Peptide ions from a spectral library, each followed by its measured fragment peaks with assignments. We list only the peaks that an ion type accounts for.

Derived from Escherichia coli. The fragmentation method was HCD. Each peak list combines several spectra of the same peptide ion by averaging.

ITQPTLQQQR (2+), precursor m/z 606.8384
84.045 | 31 immonium Q-17
86.097 | 100 immonium L/I
101.071 | 43 immonium Q
158.092 | 6 y1-17
175.119 | 21 y1
187.144 | 12 a2
197.128 | 17 b2-18
215.139 | 11 b2
303.176 | 4 y2
325.186 | 6 b3-18
431.236 | 7 y3
435.743 | 8 y7(2+)
490.767 | 13 y8-18(2+)
559.295 | 10 y4
672.381 | 8 y5
773.426 | 8 y6
870.477 | 47 y7
Estimated probability: 0.99